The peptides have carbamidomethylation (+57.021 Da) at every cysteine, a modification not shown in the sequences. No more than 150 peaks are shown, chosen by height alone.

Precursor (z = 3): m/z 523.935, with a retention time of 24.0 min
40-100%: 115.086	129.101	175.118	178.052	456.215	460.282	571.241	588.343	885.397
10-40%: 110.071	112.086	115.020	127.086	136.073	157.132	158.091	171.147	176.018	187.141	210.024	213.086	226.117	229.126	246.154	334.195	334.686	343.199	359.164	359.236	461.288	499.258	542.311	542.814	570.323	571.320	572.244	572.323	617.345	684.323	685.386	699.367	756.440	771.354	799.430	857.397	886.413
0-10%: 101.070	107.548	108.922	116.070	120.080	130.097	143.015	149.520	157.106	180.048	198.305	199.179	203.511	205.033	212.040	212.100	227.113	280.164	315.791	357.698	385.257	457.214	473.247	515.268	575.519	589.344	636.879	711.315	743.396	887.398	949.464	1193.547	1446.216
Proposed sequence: DSRPDLSGGPQTIAR (almost certain)
Mods: none | Formula: C64H108N22O24 | Monoisotopic mass: 1568.7907 Da | Matched intensity: 56% | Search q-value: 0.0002 | Protein: Secreted protein (SCO2837, Q9RDB4) | Residues: 548-562 | Order not shown by the fragments: D1-R3
What each peak is: Imm-Q 101.070 | Imm-R-NH3 112.086 | y1-H2O 157.106 | y1-NH3 158.091 | y1 175.118 | int. GGP 212.100 | int. PD 213.086 | int. PQ 226.117 | y2-NH3 229.126 | y2 246.154 | y6-H2O^2 334.195 | y6-NH3^2 334.686 | y6^2 343.199 | b3 359.164 | y3 359.236 | b4 456.215 | y4 460.282 | y4 M+1 461.288 | b5 571.241 | b5 M+1 572.244 | y5 588.343 | y5 M+1 589.344 | b6 684.323 | y6 685.386 | b7 771.354 | y8 799.430 | a9 857.397 | b9 885.397 | b12-H2O 1193.547

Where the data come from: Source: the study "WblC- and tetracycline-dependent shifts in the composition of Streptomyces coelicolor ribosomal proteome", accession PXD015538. The sample analysed here came from Streptomyces coelicolor A3(2). Conditions of this sample: strain: A3(2); material: 70S ribosome fraction; genotype: wild type; treatment: untreated. The digesting enzyme was trypsin. The fragmentation method was HCD, and the measurements were made on Q Exactive.